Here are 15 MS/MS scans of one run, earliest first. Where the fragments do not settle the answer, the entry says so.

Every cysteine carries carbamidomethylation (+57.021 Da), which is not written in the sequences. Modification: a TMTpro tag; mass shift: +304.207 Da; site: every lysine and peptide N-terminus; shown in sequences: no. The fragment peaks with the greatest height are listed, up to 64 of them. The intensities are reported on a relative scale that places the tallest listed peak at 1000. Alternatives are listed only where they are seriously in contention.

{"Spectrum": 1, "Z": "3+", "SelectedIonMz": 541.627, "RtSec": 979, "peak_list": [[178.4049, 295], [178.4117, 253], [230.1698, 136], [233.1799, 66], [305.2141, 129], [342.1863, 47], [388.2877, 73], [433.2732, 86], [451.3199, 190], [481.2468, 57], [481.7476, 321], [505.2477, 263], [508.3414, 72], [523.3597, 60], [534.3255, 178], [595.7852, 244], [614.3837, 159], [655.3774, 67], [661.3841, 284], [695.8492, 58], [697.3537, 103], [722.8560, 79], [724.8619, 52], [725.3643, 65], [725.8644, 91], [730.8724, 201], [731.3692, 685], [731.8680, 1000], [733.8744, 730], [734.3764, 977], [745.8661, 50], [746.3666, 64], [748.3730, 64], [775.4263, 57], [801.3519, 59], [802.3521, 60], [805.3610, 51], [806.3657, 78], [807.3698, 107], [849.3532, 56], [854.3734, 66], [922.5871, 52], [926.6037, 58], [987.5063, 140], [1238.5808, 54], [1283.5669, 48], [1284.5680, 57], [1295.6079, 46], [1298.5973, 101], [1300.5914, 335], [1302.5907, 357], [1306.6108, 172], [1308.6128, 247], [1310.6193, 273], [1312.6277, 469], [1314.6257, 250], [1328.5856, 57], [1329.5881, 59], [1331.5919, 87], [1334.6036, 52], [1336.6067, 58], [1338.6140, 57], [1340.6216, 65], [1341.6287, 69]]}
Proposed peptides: unknown

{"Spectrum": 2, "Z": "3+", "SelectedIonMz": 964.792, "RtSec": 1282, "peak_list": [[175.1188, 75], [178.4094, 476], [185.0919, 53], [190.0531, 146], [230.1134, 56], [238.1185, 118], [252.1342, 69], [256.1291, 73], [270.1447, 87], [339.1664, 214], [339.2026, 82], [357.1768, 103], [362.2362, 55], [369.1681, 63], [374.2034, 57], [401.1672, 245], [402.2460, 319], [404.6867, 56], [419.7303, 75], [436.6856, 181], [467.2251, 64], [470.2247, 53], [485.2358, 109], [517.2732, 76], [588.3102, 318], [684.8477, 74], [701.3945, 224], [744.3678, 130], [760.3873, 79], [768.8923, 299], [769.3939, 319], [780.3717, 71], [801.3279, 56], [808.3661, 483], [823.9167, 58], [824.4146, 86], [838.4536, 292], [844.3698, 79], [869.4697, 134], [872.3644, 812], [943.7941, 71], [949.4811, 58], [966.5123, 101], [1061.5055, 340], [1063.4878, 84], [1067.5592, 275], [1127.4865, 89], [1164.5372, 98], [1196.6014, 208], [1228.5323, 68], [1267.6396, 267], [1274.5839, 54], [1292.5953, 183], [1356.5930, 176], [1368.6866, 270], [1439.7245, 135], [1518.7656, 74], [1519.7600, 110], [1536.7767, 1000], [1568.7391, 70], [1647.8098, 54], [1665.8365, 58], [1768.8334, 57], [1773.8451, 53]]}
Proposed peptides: no reliable match

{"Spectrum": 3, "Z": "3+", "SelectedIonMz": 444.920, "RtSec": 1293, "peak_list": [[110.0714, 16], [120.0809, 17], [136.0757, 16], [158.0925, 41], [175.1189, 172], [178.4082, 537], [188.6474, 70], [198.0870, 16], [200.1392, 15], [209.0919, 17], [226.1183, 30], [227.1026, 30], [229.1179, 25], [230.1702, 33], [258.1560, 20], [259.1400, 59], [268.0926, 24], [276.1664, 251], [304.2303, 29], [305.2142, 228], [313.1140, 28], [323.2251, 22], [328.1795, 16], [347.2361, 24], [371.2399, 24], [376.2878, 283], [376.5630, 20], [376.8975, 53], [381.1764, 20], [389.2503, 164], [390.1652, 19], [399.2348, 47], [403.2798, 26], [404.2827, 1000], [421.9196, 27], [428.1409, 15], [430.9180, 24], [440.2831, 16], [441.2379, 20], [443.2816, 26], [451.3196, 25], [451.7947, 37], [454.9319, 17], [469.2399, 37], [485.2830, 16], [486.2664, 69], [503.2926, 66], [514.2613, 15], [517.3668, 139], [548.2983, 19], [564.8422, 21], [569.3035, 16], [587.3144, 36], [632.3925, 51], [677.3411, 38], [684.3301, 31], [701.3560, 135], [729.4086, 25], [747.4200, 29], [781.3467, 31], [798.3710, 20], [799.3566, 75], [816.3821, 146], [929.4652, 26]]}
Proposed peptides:
#1 VIDDT(-h2o)NITR: 70%
#2 VIDD(-h2o)TNITR: 20%
Localization is not certain.
From protein: Keratin, type I cytoskeletal 18 (KRT18, P05783)
Protein positions: 188-196
Peak annotations, assuming the first: 404.2827 b1+, 376.2878 a1+, 276.1664 y2+, 305.2142 cleaved tag, 175.1189 y1+, 389.2503 y3+, 816.3821 y7+, 517.3668 b2+, 701.3560 y6+, 799.3566 y7-NH3+, 486.2664 y4-NH3+, 503.2926 y4+, 259.1400 y2-NH3+, 632.3925 b3+, 158.0925 y1-NH3+, 684.3301 y6-NH3+, 747.4200 b4+, 313.1140 int(DT(-h2o)N), 929.4652 y8+, 229.1179 int(ID), 729.4086 b4-H2O+, 371.2399 y3-H2O+, 798.3710 y7-H2O+, 258.1560 y2-H2O+, 485.2830 y4-H2O+, 198.0870 int(T(-h2o)N), 569.3035 y5-NH3+, 428.1409 int(DDT(-h2o)N)

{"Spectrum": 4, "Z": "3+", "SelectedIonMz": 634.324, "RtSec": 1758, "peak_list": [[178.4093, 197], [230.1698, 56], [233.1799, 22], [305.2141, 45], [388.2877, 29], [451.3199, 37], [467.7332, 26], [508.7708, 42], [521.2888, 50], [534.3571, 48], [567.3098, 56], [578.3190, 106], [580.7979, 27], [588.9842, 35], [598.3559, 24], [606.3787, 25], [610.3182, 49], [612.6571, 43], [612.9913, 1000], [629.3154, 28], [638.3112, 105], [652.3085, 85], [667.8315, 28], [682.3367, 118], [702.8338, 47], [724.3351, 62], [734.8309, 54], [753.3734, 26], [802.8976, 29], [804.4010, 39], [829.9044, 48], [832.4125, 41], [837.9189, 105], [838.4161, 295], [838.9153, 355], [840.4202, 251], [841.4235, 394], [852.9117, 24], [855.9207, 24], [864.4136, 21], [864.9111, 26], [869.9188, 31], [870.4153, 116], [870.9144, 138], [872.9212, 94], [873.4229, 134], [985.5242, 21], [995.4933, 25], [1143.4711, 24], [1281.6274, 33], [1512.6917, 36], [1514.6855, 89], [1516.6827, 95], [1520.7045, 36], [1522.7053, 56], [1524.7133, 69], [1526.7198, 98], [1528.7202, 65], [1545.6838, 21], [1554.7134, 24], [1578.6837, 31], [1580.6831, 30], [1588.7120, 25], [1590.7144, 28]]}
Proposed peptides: no confident match

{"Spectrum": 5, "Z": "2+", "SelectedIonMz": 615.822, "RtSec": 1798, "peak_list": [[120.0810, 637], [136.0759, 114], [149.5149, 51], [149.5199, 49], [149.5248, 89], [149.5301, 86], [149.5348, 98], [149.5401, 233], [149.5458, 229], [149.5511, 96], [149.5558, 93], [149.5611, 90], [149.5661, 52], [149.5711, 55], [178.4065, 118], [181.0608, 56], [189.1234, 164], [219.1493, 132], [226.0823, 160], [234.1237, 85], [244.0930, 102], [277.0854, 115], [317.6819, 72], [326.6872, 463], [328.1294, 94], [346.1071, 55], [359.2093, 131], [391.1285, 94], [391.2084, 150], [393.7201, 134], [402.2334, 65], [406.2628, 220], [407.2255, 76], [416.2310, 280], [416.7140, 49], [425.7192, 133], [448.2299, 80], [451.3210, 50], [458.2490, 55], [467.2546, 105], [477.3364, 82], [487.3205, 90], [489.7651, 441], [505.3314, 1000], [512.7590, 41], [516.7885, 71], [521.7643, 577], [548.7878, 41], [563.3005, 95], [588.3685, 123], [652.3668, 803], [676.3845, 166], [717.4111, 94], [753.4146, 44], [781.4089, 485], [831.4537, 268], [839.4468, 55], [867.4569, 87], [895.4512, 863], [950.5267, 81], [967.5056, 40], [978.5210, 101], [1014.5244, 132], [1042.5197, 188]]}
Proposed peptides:
#1 TVM(ox)ENFVA: 99%
From protein: Albumin (ALB, P02769)
Protein positions: 569-576
Peak annotations: 505.3314 b2+, 895.4512 b5+, 652.3668 b3+, 120.0810 immonium F, 781.4089 b4+, 831.4537 b5-CH4SO+, 406.2628 b1+, 1042.5197 b6+, 189.1234 y2+, 226.0823 int(EN-H2O), 1014.5244 a6+, 588.3685 b3-CH4SO+, 277.0854 int(M(ox)E), 244.0930 int(EN), 978.5210 b6-CH4SO+, 391.1285 int(M(ox)EN), 717.4111 b4-CH4SO+, 487.3205 b2-H2O+, 867.4569 a5+, 477.3364 a2+, 753.4146 a4+

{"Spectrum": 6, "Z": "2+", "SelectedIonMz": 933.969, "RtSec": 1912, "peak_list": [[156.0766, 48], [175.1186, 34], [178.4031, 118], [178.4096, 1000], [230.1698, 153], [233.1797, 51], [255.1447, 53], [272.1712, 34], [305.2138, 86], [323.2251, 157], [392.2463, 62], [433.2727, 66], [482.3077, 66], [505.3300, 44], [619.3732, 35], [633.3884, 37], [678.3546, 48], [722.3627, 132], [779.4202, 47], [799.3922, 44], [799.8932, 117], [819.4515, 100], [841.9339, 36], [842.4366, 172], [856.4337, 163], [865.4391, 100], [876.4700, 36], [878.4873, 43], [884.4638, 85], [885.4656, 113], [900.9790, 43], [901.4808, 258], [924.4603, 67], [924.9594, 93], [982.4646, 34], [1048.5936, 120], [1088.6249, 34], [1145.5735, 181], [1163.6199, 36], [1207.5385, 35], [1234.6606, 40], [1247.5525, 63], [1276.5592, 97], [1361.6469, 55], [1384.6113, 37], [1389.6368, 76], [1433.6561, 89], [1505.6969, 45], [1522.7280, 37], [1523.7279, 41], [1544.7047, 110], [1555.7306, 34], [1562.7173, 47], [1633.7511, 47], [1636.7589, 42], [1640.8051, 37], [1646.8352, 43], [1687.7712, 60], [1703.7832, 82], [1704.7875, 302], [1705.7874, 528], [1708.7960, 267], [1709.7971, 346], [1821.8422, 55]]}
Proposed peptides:
#1 QSVSCDECIPLPR with an M+2 precursor: 85%
From protein: Serine/threonine-protein phosphatase 2A activator (PTPA, Q15257)
Protein positions: 87-99
Peak annotations: 885.4656 y7+ isotope, 305.2138 cleaved tag, 884.4638 y7+, 433.2727 b1+, 482.3077 y4+, 255.1447 y2-NH3+, 619.3732 b3+, 272.1712 y2+, 175.1186 y1+, 982.4646 y8-NH3+

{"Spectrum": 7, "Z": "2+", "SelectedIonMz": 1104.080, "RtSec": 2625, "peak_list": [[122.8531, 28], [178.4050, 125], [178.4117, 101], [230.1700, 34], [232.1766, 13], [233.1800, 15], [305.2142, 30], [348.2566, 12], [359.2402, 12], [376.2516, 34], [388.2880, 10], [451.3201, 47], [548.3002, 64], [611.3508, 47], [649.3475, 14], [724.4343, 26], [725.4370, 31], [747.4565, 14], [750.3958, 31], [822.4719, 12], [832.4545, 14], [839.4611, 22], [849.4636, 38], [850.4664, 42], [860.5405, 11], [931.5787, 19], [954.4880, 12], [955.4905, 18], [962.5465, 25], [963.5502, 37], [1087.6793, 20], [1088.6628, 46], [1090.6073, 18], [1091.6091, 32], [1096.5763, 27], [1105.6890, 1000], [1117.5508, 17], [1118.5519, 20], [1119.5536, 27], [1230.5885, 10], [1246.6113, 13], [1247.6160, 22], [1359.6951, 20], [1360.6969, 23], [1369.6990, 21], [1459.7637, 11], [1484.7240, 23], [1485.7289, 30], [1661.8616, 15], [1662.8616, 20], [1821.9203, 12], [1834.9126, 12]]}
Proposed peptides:
#1 AGDTTVLQYDDICK: 99%
From protein: Methionine aminopeptidase 2 (METAP2, P50579)
Protein positions: 236-249
Peak annotations: 548.3002 b3+, 611.3508 y2+, 451.3201 y1+, 849.4636 b6+, 376.2516 b1+, 750.3958 b5+, 305.2142 cleaved tag, 1119.5536 y6+ 2nd isotope, 724.4343 y3+, 962.5465 b7+, 839.4611 y4+, 1118.5519 y6+ isotope, 1090.6073 b8+, 1117.5508 y6+, 649.3475 b4+, 954.4880 y5+, 348.2566 a1+

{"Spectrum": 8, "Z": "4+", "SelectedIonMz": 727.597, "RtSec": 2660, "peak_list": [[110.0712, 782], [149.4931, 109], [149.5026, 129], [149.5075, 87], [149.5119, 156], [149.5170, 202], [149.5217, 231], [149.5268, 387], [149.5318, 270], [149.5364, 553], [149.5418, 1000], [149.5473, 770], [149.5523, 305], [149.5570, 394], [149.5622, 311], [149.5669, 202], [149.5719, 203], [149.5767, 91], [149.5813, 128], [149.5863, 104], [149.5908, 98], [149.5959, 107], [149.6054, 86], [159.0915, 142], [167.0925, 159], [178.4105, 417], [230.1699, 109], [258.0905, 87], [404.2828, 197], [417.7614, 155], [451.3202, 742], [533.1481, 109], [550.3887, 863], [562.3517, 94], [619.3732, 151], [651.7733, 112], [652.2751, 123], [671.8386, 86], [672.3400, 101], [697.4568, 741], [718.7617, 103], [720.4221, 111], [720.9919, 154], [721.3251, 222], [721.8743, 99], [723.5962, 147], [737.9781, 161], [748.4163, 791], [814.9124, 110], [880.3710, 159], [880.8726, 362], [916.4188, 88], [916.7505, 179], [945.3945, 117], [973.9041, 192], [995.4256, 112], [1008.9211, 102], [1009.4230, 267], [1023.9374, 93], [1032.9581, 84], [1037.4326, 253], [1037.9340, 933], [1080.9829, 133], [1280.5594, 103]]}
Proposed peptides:
#1 VGTGEPCCDWVGDEGAGHFVK + a sodium ion in place of a proton (+21.982 Da) (site open): 90%
From protein: 6-phosphogluconate dehydrogenase, decarboxylating (PGD, P52209)
Protein positions: 164-184
Peak annotations: 550.3887 y2+, 748.4163 b5+, 110.0712 immonium H, 451.3202 y1+, 697.4568 y3+, 404.2828 b1+, 417.7614 y4++, 619.3732 b4+, 159.0915 immonium W, 720.4221 a5+, 533.1481 int(PCCD), 1280.5594 b9+, 672.3400 y10++ isotope, 562.3517 b3+, 671.8386 y10++

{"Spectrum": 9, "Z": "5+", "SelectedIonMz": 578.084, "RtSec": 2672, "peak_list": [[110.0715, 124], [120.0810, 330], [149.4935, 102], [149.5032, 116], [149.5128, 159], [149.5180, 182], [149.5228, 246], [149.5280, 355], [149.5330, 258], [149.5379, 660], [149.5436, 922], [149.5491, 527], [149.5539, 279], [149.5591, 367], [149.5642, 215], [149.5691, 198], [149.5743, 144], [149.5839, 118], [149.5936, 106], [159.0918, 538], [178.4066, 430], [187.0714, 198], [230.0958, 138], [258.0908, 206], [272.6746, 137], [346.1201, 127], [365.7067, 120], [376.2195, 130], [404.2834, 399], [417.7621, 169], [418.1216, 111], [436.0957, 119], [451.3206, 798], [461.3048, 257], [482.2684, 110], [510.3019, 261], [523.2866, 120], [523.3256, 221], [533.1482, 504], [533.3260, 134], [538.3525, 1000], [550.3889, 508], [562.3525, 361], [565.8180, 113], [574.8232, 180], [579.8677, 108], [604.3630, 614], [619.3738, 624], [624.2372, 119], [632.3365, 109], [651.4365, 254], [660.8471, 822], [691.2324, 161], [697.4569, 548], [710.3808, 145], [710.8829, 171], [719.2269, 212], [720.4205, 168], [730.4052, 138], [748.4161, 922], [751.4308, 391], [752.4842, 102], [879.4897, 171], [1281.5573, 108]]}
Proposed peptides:
#1 VGTGEPCCDWVGDEGAGHFVK with an M+1 precursor: 99%
From protein: 6-phosphogluconate dehydrogenase, decarboxylating (PGD, P52209)
Protein positions: 164-184
Peak annotations: 748.4161 b5+, 660.8471 y10++, 451.3206 y1+, 619.3738 b4+, 697.4569 y3+, 159.0918 immonium W, 550.3889 y2+, 533.1482 int(PCCD), 404.2834 b1+, 562.3525 b3+, 120.0810 immonium F, 510.3019 y7++, 461.3048 b2+, 719.2269 int(PCCDW), 574.8232 y8++, 710.8829 y11++ isotope, 417.7621 y4++, 720.4205 a5+, 710.3808 y11++, 730.4052 b5-H2O+, 110.0715 immonium H, 436.0957 int(CCD), 565.8180 y8-H2O++, 418.1216 int(PCC), 632.3365 y9++

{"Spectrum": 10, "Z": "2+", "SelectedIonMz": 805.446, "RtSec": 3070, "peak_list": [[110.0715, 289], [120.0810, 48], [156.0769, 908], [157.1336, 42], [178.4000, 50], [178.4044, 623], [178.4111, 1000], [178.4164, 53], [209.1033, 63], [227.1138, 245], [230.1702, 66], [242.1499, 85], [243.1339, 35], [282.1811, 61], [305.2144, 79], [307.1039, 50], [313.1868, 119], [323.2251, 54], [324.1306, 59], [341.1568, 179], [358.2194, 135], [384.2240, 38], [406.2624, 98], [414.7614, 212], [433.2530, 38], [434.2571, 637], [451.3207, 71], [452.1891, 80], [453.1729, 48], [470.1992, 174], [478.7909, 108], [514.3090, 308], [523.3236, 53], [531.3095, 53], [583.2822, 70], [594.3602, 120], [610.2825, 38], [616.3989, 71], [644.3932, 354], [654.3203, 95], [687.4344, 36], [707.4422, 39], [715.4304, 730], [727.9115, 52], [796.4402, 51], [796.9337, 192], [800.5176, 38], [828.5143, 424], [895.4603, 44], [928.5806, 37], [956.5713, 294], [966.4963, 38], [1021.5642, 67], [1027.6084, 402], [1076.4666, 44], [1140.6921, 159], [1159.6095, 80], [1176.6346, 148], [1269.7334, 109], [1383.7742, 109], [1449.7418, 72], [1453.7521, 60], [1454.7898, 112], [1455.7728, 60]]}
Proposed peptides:
#1 EPIALQAIENAH: 99%
From protein: Iron-responsive element-binding protein 2 (IREB2, P48200)
Protein positions: 730-741
Peak annotations: 156.0769 y1+, 715.4304 b4+, 434.2571 b1+, 828.5143 b5+, 1027.6084 b7+, 644.3932 b3+, 956.5713 b6+, 110.0715 immonium H, 227.1138 y2+, 796.9337 precursor-NH3++, 341.1568 y3+, 470.1992 y4+, 1140.6921 b8+, 1176.6346 y11+, 594.3602 int(PIALQA), 313.1868 int(ALQ), 1269.7334 b9+, 1383.7742 b10+, 406.2624 a1+, 654.3203 y6+, 242.1499 int(LQ), 452.1891 y4-H2O+, 1159.6095 y11-NH3+, 305.2144 cleaved tag, 616.3989 a3+, 583.2822 y5+, 209.1033 y2-H2O+, 282.1811 int(PIA), 324.1306 y3-NH3+, 523.3236 int(PIALQ), 531.3095 b2+, 796.4402 precursor-H2O++, 453.1729 y4-NH3+, 895.4603 y8+, 384.2240 int(ALQA), 966.4963 y9+, 800.5176 a5+, 928.5806 a6+, 687.4344 a4+, 243.1339 int(IE)

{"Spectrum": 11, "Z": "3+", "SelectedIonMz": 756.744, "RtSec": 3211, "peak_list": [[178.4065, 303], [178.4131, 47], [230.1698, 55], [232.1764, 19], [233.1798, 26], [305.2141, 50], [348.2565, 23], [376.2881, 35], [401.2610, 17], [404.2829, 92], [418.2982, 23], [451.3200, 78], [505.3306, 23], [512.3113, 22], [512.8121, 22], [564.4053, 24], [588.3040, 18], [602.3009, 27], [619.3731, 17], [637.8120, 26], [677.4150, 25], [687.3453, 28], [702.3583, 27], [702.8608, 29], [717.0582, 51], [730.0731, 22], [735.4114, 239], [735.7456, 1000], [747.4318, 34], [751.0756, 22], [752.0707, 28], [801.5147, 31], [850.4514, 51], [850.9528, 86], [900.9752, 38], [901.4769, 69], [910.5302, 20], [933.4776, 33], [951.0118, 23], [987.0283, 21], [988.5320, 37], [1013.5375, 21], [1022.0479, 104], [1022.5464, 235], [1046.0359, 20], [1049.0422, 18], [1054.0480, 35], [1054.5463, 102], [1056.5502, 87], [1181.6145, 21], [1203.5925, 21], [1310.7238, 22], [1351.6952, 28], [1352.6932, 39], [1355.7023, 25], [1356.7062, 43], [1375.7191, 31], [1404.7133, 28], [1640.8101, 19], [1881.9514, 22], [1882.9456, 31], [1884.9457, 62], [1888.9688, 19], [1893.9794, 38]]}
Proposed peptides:
#1 VTNGAFTGEISPGM(ox)IK, carrying a sodium ion in place of a proton (+21.982 Da) at an undetermined site: 35%
#2 VTNGAFTGEISP(ox)GMIK, carrying a sodium ion in place of a proton (+21.982 Da) at an undetermined site: 5%
Localization is not certain.
Peak annotations, assuming the first: 735.4114 precursor-CH4SO+++, 404.2829 b1+, 451.3200 y1+, 305.2141 cleaved tag, 1356.7062 y10-H2O+, 376.2881 a1+, 747.4318 b5+, 801.5147 y5-CH4SO+, 564.4053 y2+, 505.3306 b2+, 1310.7238 y10-CH4SO+, 751.0756 precursor-NH3+++, 1203.5925 b9+, 619.3731 b3+

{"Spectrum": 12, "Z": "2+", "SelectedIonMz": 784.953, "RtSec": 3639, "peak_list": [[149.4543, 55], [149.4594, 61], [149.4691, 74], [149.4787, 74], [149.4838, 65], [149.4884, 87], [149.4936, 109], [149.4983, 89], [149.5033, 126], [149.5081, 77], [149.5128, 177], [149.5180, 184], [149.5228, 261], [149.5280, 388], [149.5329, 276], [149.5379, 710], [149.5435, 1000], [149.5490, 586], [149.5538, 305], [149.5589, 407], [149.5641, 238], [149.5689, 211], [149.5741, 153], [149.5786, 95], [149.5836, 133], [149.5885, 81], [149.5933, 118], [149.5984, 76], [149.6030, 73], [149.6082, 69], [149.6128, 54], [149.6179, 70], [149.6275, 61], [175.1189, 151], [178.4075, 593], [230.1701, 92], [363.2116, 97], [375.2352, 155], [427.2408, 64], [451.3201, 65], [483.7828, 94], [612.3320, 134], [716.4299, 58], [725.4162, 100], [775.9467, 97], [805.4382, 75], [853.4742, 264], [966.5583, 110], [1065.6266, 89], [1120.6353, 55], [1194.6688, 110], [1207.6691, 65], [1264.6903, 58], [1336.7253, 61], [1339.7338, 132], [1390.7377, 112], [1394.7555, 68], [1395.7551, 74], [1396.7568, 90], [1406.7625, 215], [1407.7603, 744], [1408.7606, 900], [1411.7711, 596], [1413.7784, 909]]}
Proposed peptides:
#1 GSYLQLVEISR: 90%
From protein: Alpha-2-HS-glycoprotein (AHSG, P12763)
Protein positions: 177-187
Peak annotations: 853.4742 b5+, 375.2352 y3+, 175.1189 y1+, 612.3320 b3+, 1194.6688 b8+, 966.5583 b6+, 725.4162 b4+, 775.9467 precursor-H2O++, 1065.6266 b7+, 1207.6691 y10+, 716.4299 y6+, 1120.6353 y9+

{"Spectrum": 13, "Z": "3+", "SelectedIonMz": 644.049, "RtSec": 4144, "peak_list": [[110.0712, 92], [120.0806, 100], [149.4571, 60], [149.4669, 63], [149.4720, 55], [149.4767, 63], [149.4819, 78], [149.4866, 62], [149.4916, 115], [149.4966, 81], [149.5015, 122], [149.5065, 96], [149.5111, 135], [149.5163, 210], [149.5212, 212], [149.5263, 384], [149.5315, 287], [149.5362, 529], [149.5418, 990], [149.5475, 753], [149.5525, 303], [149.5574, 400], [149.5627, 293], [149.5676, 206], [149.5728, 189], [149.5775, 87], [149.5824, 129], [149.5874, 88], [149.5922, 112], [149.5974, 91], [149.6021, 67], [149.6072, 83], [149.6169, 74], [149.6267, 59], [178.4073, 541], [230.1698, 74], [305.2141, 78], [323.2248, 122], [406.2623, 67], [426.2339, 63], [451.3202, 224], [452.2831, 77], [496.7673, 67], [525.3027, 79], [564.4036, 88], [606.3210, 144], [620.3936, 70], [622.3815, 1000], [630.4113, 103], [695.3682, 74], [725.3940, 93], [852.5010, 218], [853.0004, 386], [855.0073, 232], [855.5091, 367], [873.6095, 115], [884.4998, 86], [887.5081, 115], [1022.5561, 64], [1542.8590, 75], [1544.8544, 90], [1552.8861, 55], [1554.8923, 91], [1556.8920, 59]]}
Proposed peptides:
#1 WDFM(ox)RPIVLK with an M+1 precursor: 50%
Peak annotations: 622.3815 precursor-CH4SO+++, 451.3202 y1+, 606.3210 b2+, 873.6095 y5+, 120.0806 immonium F, 725.3940 a3+, 564.4036 y2+, 305.2141 cleaved tag

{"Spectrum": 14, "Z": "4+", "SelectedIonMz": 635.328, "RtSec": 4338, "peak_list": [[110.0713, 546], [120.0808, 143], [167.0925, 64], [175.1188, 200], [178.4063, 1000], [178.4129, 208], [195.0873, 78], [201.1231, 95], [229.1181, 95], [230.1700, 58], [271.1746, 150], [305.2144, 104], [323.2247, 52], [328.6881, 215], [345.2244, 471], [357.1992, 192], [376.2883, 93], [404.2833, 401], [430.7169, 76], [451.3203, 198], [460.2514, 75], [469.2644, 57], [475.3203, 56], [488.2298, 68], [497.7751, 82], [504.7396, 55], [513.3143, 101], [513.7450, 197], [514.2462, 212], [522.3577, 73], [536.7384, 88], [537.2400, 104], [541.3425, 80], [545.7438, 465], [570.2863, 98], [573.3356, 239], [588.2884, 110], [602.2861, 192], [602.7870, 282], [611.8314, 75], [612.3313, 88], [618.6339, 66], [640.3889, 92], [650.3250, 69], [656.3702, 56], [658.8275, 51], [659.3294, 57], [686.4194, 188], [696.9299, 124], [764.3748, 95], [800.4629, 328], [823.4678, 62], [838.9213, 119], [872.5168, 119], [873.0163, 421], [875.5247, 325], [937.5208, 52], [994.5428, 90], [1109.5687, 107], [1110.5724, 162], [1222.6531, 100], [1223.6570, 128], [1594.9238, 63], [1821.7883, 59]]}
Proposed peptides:
#1 VHN(deam)GM(ox)DDLILDGHNILDGLR: 99%
From protein: Golgi SNAP receptor complex member 2 (GOSR2, O14653)
Protein positions: 133-152
Peak annotations: 110.0713 immonium H, 345.2244 y3+, 545.7438 b7++, 404.2833 b1+, 800.4629 y7+, 602.7870 b8++ isotope, 573.3356 y5+, 328.6881 b3++, 175.1188 y1+, 602.2861 b8++, 357.1992 b4++, 686.4194 y6+, 271.1746 b2++, 1223.6570 y11+ isotope, 1109.5687 y10+, 537.2400 b7-H2O++ isotope, 305.2144 cleaved tag, 1222.6531 y11+, 764.3748 b11-NH3++, 201.1231 int(DL-CO), 229.1181 int(DL), 376.2883 a1+, 994.5428 y9+, 536.7384 b7-H2O++, 612.3313 y11++ isotope, 497.7751 y9++, 541.3425 b2+, 195.0873 int(GH), 430.7169 b5++, 611.8314 y11++, 460.2514 y4+, 488.2298 b6++, 167.0925 int(GH-CO), 659.3294 b9++ isotope, 469.2644 y8++, 656.3702 b3+, 937.5208 y8+, 658.8275 b9++

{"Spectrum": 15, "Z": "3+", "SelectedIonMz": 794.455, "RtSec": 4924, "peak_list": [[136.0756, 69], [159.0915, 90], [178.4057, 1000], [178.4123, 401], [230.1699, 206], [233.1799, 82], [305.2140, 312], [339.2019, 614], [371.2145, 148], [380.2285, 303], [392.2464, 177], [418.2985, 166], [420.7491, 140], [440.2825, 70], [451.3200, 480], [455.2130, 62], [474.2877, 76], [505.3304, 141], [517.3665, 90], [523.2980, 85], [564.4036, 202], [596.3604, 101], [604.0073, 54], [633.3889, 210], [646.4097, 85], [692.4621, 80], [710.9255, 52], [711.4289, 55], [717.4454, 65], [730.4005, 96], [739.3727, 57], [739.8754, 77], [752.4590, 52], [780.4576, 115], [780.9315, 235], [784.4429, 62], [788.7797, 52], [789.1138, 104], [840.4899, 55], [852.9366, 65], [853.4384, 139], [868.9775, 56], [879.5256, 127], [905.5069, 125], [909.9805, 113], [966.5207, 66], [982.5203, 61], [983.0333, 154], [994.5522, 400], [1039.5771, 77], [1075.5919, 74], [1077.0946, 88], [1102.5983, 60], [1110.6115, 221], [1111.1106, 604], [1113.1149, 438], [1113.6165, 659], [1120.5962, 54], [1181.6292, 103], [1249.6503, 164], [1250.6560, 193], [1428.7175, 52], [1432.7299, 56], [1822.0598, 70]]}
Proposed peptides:
#1 LVEALCAEHQINLIK, carrying a sodium ion in place of a proton (+21.982 Da) at an undetermined site: 40%
Peak annotations: 451.3200 y1+, 305.2140 cleaved tag, 564.4036 y2+, 418.2985 b1+, 789.1138 precursor-NH3+++ isotope, 517.3665 b2+, 646.4097 b3+, 739.8754 b10++ isotope, 717.4454 b4+, 852.9366 b12++, 739.3727 b10++, 788.7797 precursor-NH3+++

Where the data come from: Sample source (organism): Homo sapiens. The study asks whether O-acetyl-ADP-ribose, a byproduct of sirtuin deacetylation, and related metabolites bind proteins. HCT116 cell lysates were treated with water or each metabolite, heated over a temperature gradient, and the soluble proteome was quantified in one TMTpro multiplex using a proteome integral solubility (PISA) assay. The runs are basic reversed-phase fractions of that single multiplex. Experimental condition: strain: HCT116; material: cell lysate; extract: soluble fraction after 48-58 °C heat gradient; multiplexed treatments: water control, O-acetyl-ADP-ribose, ADP-ribose, nicotinamide, NAD, AMP (1 mM each). The peptides come from proteins digested with trypsin. Measured on Orbitrap Fusion Lumos (HCD).